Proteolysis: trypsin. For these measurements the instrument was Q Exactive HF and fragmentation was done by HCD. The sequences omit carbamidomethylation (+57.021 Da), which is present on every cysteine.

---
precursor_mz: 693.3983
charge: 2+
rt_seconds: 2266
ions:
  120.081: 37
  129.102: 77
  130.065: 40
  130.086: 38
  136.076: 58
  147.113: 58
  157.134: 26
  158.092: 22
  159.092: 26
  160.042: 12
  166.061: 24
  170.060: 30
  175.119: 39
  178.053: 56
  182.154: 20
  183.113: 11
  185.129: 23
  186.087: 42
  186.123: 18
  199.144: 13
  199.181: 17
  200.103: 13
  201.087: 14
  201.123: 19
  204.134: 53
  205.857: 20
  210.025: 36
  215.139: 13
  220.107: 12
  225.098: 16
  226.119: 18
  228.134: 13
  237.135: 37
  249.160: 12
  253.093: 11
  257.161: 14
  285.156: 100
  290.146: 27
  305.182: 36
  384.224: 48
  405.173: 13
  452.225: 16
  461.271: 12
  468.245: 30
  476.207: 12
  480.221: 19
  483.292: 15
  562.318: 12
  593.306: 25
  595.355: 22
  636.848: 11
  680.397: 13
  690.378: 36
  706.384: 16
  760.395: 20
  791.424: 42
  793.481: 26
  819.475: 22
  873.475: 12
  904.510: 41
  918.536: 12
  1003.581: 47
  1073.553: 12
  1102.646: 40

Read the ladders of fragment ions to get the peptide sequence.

The precursor at m/z 693.3983, charge 2+, has a neutral mass of 1384.782 Da.

y series, C-terminal end first, starting from the mass of water plus a proton (19.018):
y1 147.113: +128.095 = K
y2 204.134: +57.021 = G
y3 305.182: +101.048 = T
y4 468.245: +163.063 = Y
y6 680.397: +212.152 = possibly L/I + V
y7 793.481: +113.084 = L/I
Between the last y ion and the whole peptide (MH+): 592.31 = residues left unassigned

The b ladder begins at 1.007 (a proton) and is read from the N-terminus:
b2 228.134: +227.127 = possibly A + R, or L/I + N, or Q + V
b4 480.221: +252.087 = possibly D + H
b5 593.306: +113.085 = L/I
b6 706.384: +113.078 = L/I
b7 819.475: +113.091 = L/I
b8 918.536: +99.061 = V

These singly charged ions give only part of the sequence: <gap 227.127><gap 252.087>LLLVYTGK. Read L as L or I.

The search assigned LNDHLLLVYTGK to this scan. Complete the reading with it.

227.127 Da is LN, whose residues add up to 227.127.
252.087 Da is DH, whose residues add up to 252.086.
Its calculated mass is 1384.771 Da, and the precursor gives 1384.782.

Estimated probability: 0.90
Fragment annotation: 147.113 y1, 204.134 y2, 305.182 y3, 468.245 y4, 680.397 y6, 793.481 y7, 636.848 y11^2+, 228.134 b2, 480.221 b4, 593.306 b5, 706.384 b6, 819.475 b7, 918.536 b8, 129.102 y1-H2O, 130.086 y1-NH3, 186.123 y2-H2O, 452.225 a4, 136.076 Imm-Y